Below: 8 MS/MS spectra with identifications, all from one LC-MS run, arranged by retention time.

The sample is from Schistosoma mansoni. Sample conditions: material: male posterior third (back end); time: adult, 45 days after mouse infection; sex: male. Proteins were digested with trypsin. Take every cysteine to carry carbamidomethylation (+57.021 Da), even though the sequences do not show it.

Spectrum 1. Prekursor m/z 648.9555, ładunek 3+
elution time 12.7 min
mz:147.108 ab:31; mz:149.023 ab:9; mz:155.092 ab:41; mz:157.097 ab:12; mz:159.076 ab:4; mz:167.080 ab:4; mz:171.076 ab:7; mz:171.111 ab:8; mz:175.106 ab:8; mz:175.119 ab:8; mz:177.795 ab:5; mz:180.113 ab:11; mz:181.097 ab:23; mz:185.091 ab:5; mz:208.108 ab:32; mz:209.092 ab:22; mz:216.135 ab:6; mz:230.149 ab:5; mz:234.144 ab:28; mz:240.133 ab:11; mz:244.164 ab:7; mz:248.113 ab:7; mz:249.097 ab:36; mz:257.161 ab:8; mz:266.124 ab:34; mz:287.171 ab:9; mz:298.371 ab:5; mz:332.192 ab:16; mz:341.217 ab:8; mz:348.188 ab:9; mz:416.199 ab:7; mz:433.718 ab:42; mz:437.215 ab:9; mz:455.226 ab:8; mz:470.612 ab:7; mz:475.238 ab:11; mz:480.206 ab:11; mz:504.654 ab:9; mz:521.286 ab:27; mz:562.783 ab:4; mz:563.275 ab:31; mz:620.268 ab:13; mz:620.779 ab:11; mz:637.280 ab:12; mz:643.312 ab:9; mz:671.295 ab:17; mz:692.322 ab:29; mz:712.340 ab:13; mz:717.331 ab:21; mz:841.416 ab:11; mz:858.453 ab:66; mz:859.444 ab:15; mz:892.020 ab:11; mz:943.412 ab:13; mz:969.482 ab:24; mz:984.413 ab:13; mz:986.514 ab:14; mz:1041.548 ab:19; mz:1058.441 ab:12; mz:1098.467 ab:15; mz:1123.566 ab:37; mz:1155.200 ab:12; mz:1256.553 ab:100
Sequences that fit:
1. QPTTSSSPTDNHESQNSK (very likely)
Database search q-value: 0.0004
Assigned peaks:
mz:147.108 ab:31 ?; mz:149.023 ab:9 ?; mz:155.092 ab:41 ?; mz:157.097 ab:12 ?; mz:159.076 ab:4 ?; mz:167.080 ab:4 ?; mz:171.076 ab:7 ?; mz:171.111 ab:8 ?; mz:175.106 ab:8 ?; mz:175.119 ab:8 ?; mz:177.795 ab:5 ?; mz:180.113 ab:11 ?; mz:181.097 ab:23 ?; mz:185.091 ab:5 ?; mz:208.108 ab:32 b2-H2O; mz:209.092 ab:22 b2-NH3; mz:216.135 ab:6 y2-H2O; mz:230.149 ab:5 ?; mz:234.144 ab:28 y2; mz:240.133 ab:11 ?; mz:244.164 ab:7 ?; mz:248.113 ab:7 ?; mz:249.097 ab:36 ?; mz:257.161 ab:8 ?; mz:266.124 ab:34 ?; mz:287.171 ab:9 ?; mz:298.371 ab:5 ?; mz:332.192 ab:16 ?; mz:341.217 ab:8 ?; mz:348.188 ab:9 y3; mz:416.199 ab:7 ?; mz:433.718 ab:42 ?; mz:437.215 ab:9 ?; mz:455.226 ab:8 ?; mz:470.612 ab:7 ?; mz:475.238 ab:11 ?; mz:480.206 ab:11 ?; mz:504.654 ab:9 ?; mz:521.286 ab:27 ?; mz:562.783 ab:4 ?; mz:563.275 ab:31 y5; mz:620.268 ab:13 y11-NH3(2+); mz:620.779 ab:11 ?; mz:637.280 ab:12 ?; mz:643.312 ab:9 ?; mz:671.295 ab:17 b7-H2O; mz:692.322 ab:29 y6; mz:712.340 ab:13 ?; mz:717.331 ab:21 ?; mz:841.416 ab:11 ?; mz:858.453 ab:66 ?; mz:859.444 ab:15 ?; mz:892.020 ab:11 ?; mz:943.412 ab:13 y8; mz:969.482 ab:24 ?; mz:984.413 ab:13 b10-H2O; mz:986.514 ab:14 ?; mz:1041.548 ab:19 ?; mz:1058.441 ab:12 y9; mz:1098.467 ab:15 b11-H2O; mz:1123.566 ab:37 ?; mz:1155.200 ab:12 ?; mz:1256.553 ab:100 y11

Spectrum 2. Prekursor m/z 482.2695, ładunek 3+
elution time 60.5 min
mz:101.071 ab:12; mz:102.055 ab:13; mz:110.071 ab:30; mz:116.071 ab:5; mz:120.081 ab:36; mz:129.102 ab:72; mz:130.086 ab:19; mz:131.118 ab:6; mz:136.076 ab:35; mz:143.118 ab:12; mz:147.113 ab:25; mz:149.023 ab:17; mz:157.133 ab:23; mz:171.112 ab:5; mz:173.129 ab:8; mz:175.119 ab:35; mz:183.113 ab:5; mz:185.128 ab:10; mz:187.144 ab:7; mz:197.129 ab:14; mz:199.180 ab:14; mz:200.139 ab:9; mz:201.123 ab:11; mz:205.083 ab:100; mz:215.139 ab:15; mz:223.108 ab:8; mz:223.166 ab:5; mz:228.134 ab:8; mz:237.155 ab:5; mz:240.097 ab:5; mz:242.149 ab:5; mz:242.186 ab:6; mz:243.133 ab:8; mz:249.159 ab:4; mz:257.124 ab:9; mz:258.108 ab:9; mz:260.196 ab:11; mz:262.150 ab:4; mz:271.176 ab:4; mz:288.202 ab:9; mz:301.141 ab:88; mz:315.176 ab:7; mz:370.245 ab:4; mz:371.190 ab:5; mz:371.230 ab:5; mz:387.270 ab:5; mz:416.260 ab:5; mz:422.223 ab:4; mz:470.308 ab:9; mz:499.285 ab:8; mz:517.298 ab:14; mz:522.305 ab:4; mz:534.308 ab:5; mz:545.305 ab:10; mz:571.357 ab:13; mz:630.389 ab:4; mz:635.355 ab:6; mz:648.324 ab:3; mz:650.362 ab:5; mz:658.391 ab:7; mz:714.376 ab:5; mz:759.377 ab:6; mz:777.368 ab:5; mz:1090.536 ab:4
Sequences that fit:
1. ILKDEDTIEQLK (very likely)
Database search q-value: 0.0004
Taxon: Schistosoma mansoni
Assigned peaks:
mz:101.071 ab:12 immonium Q; mz:102.055 ab:13 immonium E; mz:110.071 ab:30 ?; mz:116.071 ab:5 ?; mz:120.081 ab:36 ?; mz:129.102 ab:72 y1-H2O; mz:130.086 ab:19 y1-NH3; mz:131.118 ab:6 ?; mz:136.076 ab:35 ?; mz:143.118 ab:12 ?; mz:147.113 ab:25 y1; mz:149.023 ab:17 ?; mz:157.133 ab:23 ?; mz:171.112 ab:5 ?; mz:173.129 ab:8 ?; mz:175.119 ab:35 ?; mz:183.113 ab:5 ?; mz:185.128 ab:10 ?; mz:187.144 ab:7 ?; mz:197.129 ab:14 ?; mz:199.180 ab:14 a2; mz:200.139 ab:9 ?; mz:201.123 ab:11 ?; mz:205.083 ab:100 ?; mz:215.139 ab:15 ?; mz:223.108 ab:8 ?; mz:223.166 ab:5 ?; mz:228.134 ab:8 ?; mz:237.155 ab:5 ?; mz:240.097 ab:5 ?; mz:242.149 ab:5 ?; mz:242.186 ab:6 y2-H2O; mz:243.133 ab:8 ?; mz:249.159 ab:4 ?; mz:257.124 ab:9 ?; mz:258.108 ab:9 ?; mz:260.196 ab:11 y2; mz:262.150 ab:4 ?; mz:271.176 ab:4 ?; mz:288.202 ab:9 ?; mz:301.141 ab:88 ?; mz:315.176 ab:7 ?; mz:370.245 ab:4 y3-H2O; mz:371.190 ab:5 ?; mz:371.230 ab:5 y3-NH3; mz:387.270 ab:5 ?; mz:416.260 ab:5 ?; mz:422.223 ab:4 ?; mz:470.308 ab:9 ?; mz:499.285 ab:8 y4-H2O; mz:517.298 ab:14 y4; mz:522.305 ab:4 ?; mz:534.308 ab:5 ?; mz:545.305 ab:10 ?; mz:571.357 ab:13 ?; mz:630.389 ab:4 y5; mz:635.355 ab:6 ?; mz:648.324 ab:3 ?; mz:650.362 ab:5 ?; mz:658.391 ab:7 ?; mz:714.376 ab:5 b6; mz:759.377 ab:6 ?; mz:777.368 ab:5 ?; mz:1090.536 ab:4 y9

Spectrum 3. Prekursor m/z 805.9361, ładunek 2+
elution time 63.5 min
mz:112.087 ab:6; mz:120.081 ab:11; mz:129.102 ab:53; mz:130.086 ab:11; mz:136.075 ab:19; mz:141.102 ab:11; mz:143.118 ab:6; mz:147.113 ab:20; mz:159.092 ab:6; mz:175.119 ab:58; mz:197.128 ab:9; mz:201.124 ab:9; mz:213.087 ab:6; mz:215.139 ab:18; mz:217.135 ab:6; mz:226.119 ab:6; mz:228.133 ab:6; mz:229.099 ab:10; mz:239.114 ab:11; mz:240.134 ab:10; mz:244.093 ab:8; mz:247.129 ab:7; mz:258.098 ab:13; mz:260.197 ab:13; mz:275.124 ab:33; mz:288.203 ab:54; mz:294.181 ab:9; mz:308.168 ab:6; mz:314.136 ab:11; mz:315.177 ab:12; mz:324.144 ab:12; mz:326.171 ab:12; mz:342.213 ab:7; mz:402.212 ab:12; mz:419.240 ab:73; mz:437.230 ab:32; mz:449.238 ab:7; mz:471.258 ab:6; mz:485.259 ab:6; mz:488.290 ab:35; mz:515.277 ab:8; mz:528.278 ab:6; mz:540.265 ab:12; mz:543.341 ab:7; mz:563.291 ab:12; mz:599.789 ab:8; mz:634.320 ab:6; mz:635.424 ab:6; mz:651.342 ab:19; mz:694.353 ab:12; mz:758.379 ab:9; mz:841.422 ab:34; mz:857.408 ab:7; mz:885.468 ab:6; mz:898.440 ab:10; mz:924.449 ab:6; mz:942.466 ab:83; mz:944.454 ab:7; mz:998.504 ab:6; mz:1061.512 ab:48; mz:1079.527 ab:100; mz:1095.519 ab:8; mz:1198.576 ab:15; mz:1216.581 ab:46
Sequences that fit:
1. KQLELNPYHPMIK (very likely)
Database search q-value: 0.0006
Assigned peaks:
mz:112.087 ab:6 ?; mz:120.081 ab:11 ?; mz:129.102 ab:53 y1-H2O; mz:130.086 ab:11 y1-NH3; mz:136.075 ab:19 immonium Y; mz:141.102 ab:11 ?; mz:143.118 ab:6 ?; mz:147.113 ab:20 y1; mz:159.092 ab:6 ?; mz:175.119 ab:58 ?; mz:197.128 ab:9 ?; mz:201.124 ab:9 ?; mz:213.087 ab:6 ?; mz:215.139 ab:18 ?; mz:217.135 ab:6 ?; mz:226.119 ab:6 ?; mz:228.133 ab:6 ?; mz:229.099 ab:10 ?; mz:239.114 ab:11 ?; mz:240.134 ab:10 b2-NH3; mz:244.093 ab:8 ?; mz:247.129 ab:7 ?; mz:258.098 ab:13 ?; mz:260.197 ab:13 y2; mz:275.124 ab:33 ?; mz:288.203 ab:54 ?; mz:294.181 ab:9 ?; mz:308.168 ab:6 ?; mz:314.136 ab:11 ?; mz:315.177 ab:12 ?; mz:324.144 ab:12 ?; mz:326.171 ab:12 ?; mz:342.213 ab:7 ?; mz:402.212 ab:12 ?; mz:419.240 ab:73 ?; mz:437.230 ab:32 ?; mz:449.238 ab:7 ?; mz:471.258 ab:6 y4-NH3; mz:485.259 ab:6 b8-NH3(2+); mz:488.290 ab:35 y4; mz:515.277 ab:8 ?; mz:528.278 ab:6 ?; mz:540.265 ab:12 ?; mz:543.341 ab:7 ?; mz:563.291 ab:12 ?; mz:599.789 ab:8 ?; mz:634.320 ab:6 ?; mz:635.424 ab:6 ?; mz:651.342 ab:19 ?; mz:694.353 ab:12 ?; mz:758.379 ab:9 ?; mz:841.422 ab:34 ?; mz:857.408 ab:7 ?; mz:885.468 ab:6 y7; mz:898.440 ab:10 ?; mz:924.449 ab:6 ?; mz:942.466 ab:83 ?; mz:944.454 ab:7 ?; mz:998.504 ab:6 ?; mz:1061.512 ab:48 ?; mz:1079.527 ab:100 ?; mz:1095.519 ab:8 ?; mz:1198.576 ab:15 ?; mz:1216.581 ab:46 ?

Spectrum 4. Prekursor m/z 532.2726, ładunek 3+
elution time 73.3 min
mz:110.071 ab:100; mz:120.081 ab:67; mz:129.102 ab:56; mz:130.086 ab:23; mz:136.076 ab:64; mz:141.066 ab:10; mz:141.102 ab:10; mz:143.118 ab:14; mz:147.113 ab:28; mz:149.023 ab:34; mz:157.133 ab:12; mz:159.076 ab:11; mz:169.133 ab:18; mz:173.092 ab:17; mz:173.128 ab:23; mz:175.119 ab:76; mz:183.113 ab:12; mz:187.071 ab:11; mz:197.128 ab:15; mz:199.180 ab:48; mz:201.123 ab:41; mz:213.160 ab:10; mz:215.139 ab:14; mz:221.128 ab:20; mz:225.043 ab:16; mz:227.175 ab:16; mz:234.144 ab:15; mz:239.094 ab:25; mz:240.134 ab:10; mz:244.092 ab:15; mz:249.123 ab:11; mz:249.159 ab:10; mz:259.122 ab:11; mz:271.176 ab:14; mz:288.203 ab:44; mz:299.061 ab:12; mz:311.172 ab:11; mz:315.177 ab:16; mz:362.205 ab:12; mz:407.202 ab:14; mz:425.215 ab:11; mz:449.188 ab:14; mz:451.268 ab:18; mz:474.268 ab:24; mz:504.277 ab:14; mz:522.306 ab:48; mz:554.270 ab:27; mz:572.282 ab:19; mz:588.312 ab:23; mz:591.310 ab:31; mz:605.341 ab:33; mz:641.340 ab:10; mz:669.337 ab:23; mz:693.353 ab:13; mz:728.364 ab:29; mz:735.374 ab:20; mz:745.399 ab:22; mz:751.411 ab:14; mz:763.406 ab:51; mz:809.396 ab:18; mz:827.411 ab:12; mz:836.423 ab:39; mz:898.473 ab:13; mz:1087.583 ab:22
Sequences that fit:
1. VSHTFPVGTM[Oxidation]AYIR (near certain)
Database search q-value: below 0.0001
Assigned peaks:
mz:110.071 ab:100 immonium H; mz:120.081 ab:67 immonium F; mz:129.102 ab:56 ?; mz:130.086 ab:23 ?; mz:136.076 ab:64 immonium Y; mz:141.066 ab:10 ?; mz:141.102 ab:10 ?; mz:143.118 ab:14 ?; mz:147.113 ab:28 ?; mz:149.023 ab:34 ?; mz:157.133 ab:12 ?; mz:159.076 ab:11 ?; mz:169.133 ab:18 ?; mz:173.092 ab:17 ?; mz:173.128 ab:23 ?; mz:175.119 ab:76 y1; mz:183.113 ab:12 ?; mz:187.071 ab:11 ?; mz:197.128 ab:15 ?; mz:199.180 ab:48 ?; mz:201.123 ab:41 ?; mz:213.160 ab:10 ?; mz:215.139 ab:14 ?; mz:221.128 ab:20 ?; mz:225.043 ab:16 ?; mz:227.175 ab:16 ?; mz:234.144 ab:15 ?; mz:239.094 ab:25 ?; mz:240.134 ab:10 ?; mz:244.092 ab:15 ?; mz:249.123 ab:11 ?; mz:249.159 ab:10 ?; mz:259.122 ab:11 ?; mz:271.176 ab:14 y2-NH3; mz:288.203 ab:44 y2; mz:299.061 ab:12 ?; mz:311.172 ab:11 ?; mz:315.177 ab:16 ?; mz:362.205 ab:12 ?; mz:407.202 ab:14 b4-H2O; mz:425.215 ab:11 b4; mz:449.188 ab:14 ?; mz:451.268 ab:18 y3; mz:474.268 ab:24 ?; mz:504.277 ab:14 ?; mz:522.306 ab:48 y4; mz:554.270 ab:27 b5-H2O; mz:572.282 ab:19 b5; mz:588.312 ab:23 ?; mz:591.310 ab:31 ?; mz:605.341 ab:33 y5-CH4SO; mz:641.340 ab:10 a6; mz:669.337 ab:23 b6; mz:693.353 ab:13 ?; mz:728.364 ab:29 ?; mz:735.374 ab:20 ?; mz:745.399 ab:22 ?; mz:751.411 ab:14 ?; mz:763.406 ab:51 y7-CH4SO; mz:809.396 ab:18 y7-H2O; mz:827.411 ab:12 y7; mz:836.423 ab:39 ?; mz:898.473 ab:13 ?; mz:1087.583 ab:22 ?

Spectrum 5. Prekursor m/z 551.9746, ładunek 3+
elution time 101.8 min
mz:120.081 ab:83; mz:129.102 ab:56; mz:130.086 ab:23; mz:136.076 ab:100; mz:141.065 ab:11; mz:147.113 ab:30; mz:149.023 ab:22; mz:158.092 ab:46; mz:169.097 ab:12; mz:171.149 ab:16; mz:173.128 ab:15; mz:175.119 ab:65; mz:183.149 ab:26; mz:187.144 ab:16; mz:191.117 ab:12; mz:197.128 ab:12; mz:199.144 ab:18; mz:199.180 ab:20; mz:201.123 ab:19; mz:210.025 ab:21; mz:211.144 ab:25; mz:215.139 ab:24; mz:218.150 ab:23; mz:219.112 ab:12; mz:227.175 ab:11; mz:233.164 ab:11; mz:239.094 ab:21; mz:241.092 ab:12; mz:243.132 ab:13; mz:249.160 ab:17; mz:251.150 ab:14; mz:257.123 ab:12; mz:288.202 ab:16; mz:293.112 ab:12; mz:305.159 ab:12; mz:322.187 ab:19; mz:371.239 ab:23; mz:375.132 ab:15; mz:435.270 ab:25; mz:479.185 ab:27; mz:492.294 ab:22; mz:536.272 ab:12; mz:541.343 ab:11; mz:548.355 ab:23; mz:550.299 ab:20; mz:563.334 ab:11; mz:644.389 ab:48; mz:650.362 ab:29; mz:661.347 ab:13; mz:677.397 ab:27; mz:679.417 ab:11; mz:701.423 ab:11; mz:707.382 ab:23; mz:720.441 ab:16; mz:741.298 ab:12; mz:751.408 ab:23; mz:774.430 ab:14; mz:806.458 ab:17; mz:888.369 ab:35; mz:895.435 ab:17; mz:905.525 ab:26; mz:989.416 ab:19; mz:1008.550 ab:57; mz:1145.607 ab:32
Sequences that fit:
1. NAPILHGSITSAGFLR (near certain)
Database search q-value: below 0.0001
Taxon: Schistosoma mansoni
Assigned peaks:
mz:120.081 ab:83 immonium F; mz:129.102 ab:56 ?; mz:130.086 ab:23 ?; mz:136.076 ab:100 ?; mz:141.065 ab:11 ?; mz:147.113 ab:30 ?; mz:149.023 ab:22 ?; mz:158.092 ab:46 a2; mz:169.097 ab:12 ?; mz:171.149 ab:16 ?; mz:173.128 ab:15 ?; mz:175.119 ab:65 y1; mz:183.149 ab:26 ?; mz:187.144 ab:16 ?; mz:191.117 ab:12 ?; mz:197.128 ab:12 ?; mz:199.144 ab:18 ?; mz:199.180 ab:20 ?; mz:201.123 ab:19 ?; mz:210.025 ab:21 ?; mz:211.144 ab:25 ?; mz:215.139 ab:24 ?; mz:218.150 ab:23 ?; mz:219.112 ab:12 ?; mz:227.175 ab:11 ?; mz:233.164 ab:11 ?; mz:239.094 ab:21 ?; mz:241.092 ab:12 ?; mz:243.132 ab:13 ?; mz:249.160 ab:17 ?; mz:251.150 ab:14 ?; mz:257.123 ab:12 ?; mz:288.202 ab:16 y2; mz:293.112 ab:12 ?; mz:305.159 ab:12 ?; mz:322.187 ab:19 ?; mz:371.239 ab:23 ?; mz:375.132 ab:15 ?; mz:435.270 ab:25 y3; mz:479.185 ab:27 ?; mz:492.294 ab:22 y4; mz:536.272 ab:12 ?; mz:541.343 ab:11 ?; mz:548.355 ab:23 ?; mz:550.299 ab:20 ?; mz:563.334 ab:11 y5; mz:644.389 ab:48 ?; mz:650.362 ab:29 y6; mz:661.347 ab:13 ?; mz:677.397 ab:27 ?; mz:679.417 ab:11 ?; mz:701.423 ab:11 ?; mz:707.382 ab:23 ?; mz:720.441 ab:16 ?; mz:741.298 ab:12 ?; mz:751.408 ab:23 y7; mz:774.430 ab:14 ?; mz:806.458 ab:17 ?; mz:888.369 ab:35 ?; mz:895.435 ab:17 ?; mz:905.525 ab:26 ?; mz:989.416 ab:19 ?; mz:1008.550 ab:57 y10; mz:1145.607 ab:32 y11

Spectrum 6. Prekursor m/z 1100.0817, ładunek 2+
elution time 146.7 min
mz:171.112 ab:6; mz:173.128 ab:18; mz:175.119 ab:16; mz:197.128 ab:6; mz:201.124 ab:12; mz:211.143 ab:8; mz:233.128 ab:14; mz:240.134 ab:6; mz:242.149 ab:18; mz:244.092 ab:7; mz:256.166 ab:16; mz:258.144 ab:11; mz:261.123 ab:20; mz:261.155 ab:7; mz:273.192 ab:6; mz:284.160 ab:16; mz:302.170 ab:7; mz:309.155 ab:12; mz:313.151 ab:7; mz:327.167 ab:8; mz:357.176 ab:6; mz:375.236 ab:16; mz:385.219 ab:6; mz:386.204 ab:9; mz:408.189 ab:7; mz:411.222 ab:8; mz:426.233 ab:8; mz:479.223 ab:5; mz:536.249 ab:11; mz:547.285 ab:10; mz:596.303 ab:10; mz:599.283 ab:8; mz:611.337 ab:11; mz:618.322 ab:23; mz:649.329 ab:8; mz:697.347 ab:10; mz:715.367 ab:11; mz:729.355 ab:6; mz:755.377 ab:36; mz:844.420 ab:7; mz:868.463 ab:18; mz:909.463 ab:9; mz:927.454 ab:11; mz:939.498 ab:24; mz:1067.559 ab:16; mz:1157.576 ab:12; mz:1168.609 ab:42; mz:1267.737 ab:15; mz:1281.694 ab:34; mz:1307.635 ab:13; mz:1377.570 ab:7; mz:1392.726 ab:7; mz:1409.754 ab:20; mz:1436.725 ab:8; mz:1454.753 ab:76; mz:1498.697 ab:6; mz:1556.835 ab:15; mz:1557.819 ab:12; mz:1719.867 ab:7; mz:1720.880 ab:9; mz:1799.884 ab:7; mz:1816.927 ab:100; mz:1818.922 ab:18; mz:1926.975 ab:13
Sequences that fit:
1. LGSSVSTIPTVGFNVETVTYK (very likely)
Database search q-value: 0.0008
Taxon: Schistosoma mansoni
Assigned peaks:
mz:171.112 ab:6 b2; mz:173.128 ab:18 ?; mz:175.119 ab:16 ?; mz:197.128 ab:6 ?; mz:201.124 ab:12 ?; mz:211.143 ab:8 ?; mz:233.128 ab:14 ?; mz:240.134 ab:6 b3-H2O; mz:242.149 ab:18 ?; mz:244.092 ab:7 ?; mz:256.166 ab:16 ?; mz:258.144 ab:11 b3; mz:261.123 ab:20 ?; mz:261.155 ab:7 ?; mz:273.192 ab:6 ?; mz:284.160 ab:16 ?; mz:302.170 ab:7 ?; mz:309.155 ab:12 ?; mz:313.151 ab:7 ?; mz:327.167 ab:8 b4-H2O; mz:357.176 ab:6 ?; mz:375.236 ab:16 ?; mz:385.219 ab:6 ?; mz:386.204 ab:9 ?; mz:408.189 ab:7 ?; mz:411.222 ab:8 y3; mz:426.233 ab:8 b5-H2O; mz:479.223 ab:5 ?; mz:536.249 ab:11 ?; mz:547.285 ab:10 ?; mz:596.303 ab:10 ?; mz:599.283 ab:8 ?; mz:611.337 ab:11 y5; mz:618.322 ab:23 ?; mz:649.329 ab:8 ?; mz:697.347 ab:10 ?; mz:715.367 ab:11 ?; mz:729.355 ab:6 ?; mz:755.377 ab:36 ?; mz:844.420 ab:7 ?; mz:868.463 ab:18 ?; mz:909.463 ab:9 ?; mz:927.454 ab:11 ?; mz:939.498 ab:24 ?; mz:1067.559 ab:16 ?; mz:1157.576 ab:12 y10; mz:1168.609 ab:42 ?; mz:1267.737 ab:15 ?; mz:1281.694 ab:34 ?; mz:1307.635 ab:13 ?; mz:1377.570 ab:7 ?; mz:1392.726 ab:7 ?; mz:1409.754 ab:20 ?; mz:1436.725 ab:8 y13-H2O; mz:1454.753 ab:76 y13; mz:1498.697 ab:6 ?; mz:1556.835 ab:15 ?; mz:1557.819 ab:12 ?; mz:1719.867 ab:7 ?; mz:1720.880 ab:9 ?; mz:1799.884 ab:7 ?; mz:1816.927 ab:100 ?; mz:1818.922 ab:18 ?; mz:1926.975 ab:13 ?

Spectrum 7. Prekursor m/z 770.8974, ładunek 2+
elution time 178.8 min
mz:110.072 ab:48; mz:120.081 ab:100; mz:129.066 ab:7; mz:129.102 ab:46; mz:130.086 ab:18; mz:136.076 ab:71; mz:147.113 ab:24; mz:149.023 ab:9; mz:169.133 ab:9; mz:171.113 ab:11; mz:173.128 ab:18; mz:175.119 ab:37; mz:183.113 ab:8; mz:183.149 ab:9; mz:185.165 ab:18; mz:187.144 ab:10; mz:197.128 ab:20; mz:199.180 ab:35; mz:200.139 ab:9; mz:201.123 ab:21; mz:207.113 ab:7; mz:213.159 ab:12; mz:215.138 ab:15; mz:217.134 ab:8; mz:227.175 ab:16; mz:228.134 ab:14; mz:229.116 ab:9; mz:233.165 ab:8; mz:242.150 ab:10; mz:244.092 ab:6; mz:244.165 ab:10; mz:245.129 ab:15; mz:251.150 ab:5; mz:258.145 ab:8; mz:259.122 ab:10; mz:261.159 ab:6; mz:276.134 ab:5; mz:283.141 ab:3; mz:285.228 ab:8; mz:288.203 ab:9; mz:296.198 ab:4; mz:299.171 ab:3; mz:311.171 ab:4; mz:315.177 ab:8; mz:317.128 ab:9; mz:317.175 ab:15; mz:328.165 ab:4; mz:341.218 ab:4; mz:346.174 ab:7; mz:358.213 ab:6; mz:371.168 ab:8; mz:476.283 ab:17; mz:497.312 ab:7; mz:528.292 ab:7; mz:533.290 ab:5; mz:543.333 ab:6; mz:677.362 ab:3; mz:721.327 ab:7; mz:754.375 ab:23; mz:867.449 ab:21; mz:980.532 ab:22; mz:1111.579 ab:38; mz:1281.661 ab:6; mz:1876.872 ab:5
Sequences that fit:
1. GAMGIMLIYDITSR (near certain)
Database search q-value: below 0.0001
Taxon: Schistosoma mansoni
Assigned peaks:
mz:110.072 ab:48 ?; mz:120.081 ab:100 ?; mz:129.066 ab:7 b2; mz:129.102 ab:46 ?; mz:130.086 ab:18 ?; mz:136.076 ab:71 immonium Y; mz:147.113 ab:24 ?; mz:149.023 ab:9 ?; mz:169.133 ab:9 ?; mz:171.113 ab:11 ?; mz:173.128 ab:18 ?; mz:175.119 ab:37 y1; mz:183.113 ab:8 ?; mz:183.149 ab:9 ?; mz:185.165 ab:18 ?; mz:187.144 ab:10 ?; mz:197.128 ab:20 ?; mz:199.180 ab:35 ?; mz:200.139 ab:9 ?; mz:201.123 ab:21 ?; mz:207.113 ab:7 ?; mz:213.159 ab:12 ?; mz:215.138 ab:15 ?; mz:217.134 ab:8 ?; mz:227.175 ab:16 ?; mz:228.134 ab:14 ?; mz:229.116 ab:9 ?; mz:233.165 ab:8 ?; mz:242.150 ab:10 ?; mz:244.092 ab:6 ?; mz:244.165 ab:10 ?; mz:245.129 ab:15 y2-NH3; mz:251.150 ab:5 ?; mz:258.145 ab:8 ?; mz:259.122 ab:10 ?; mz:261.159 ab:6 ?; mz:276.134 ab:5 ?; mz:283.141 ab:3 ?; mz:285.228 ab:8 ?; mz:288.203 ab:9 ?; mz:296.198 ab:4 ?; mz:299.171 ab:3 ?; mz:311.171 ab:4 ?; mz:315.177 ab:8 ?; mz:317.128 ab:9 b4; mz:317.175 ab:15 ?; mz:328.165 ab:4 ?; mz:341.218 ab:4 ?; mz:346.174 ab:7 y3-NH3; mz:358.213 ab:6 int. IML; mz:371.168 ab:8 ?; mz:476.283 ab:17 y4; mz:497.312 ab:7 ?; mz:528.292 ab:7 ?; mz:533.290 ab:5 ?; mz:543.333 ab:6 ?; mz:677.362 ab:3 ?; mz:721.327 ab:7 ?; mz:754.375 ab:23 y6; mz:867.449 ab:21 y7; mz:980.532 ab:22 y8; mz:1111.579 ab:38 y9; mz:1281.661 ab:6 ?; mz:1876.872 ab:5 ?

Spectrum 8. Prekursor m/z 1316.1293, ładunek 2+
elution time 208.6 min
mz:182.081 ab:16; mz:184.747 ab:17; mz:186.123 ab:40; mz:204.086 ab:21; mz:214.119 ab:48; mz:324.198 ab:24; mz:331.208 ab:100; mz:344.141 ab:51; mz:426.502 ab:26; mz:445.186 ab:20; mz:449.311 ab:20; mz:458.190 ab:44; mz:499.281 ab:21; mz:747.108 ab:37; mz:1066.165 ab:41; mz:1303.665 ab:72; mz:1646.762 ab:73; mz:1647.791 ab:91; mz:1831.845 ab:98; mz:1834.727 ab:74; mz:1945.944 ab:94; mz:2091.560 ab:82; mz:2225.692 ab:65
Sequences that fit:
1. NVEDVELWLDDVETQIASEDVGR (very likely)
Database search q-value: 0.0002
Taxon: Schistosoma mansoni
Assigned peaks:
mz:182.081 ab:16 ?; mz:184.747 ab:17 ?; mz:186.123 ab:40 a2; mz:204.086 ab:21 ?; mz:214.119 ab:48 b2; mz:324.198 ab:24 ?; mz:331.208 ab:100 y3; mz:344.141 ab:51 ?; mz:426.502 ab:26 ?; mz:445.186 ab:20 ?; mz:449.311 ab:20 ?; mz:458.190 ab:44 b4; mz:499.281 ab:21 ?; mz:747.108 ab:37 ?; mz:1066.165 ab:41 ?; mz:1303.665 ab:72 y12; mz:1646.762 ab:73 y15; mz:1647.791 ab:91 ?; mz:1831.845 ab:98 ?; mz:1834.727 ab:74 ?; mz:1945.944 ab:94 y17; mz:2091.560 ab:82 ?; mz:2225.692 ab:65 ?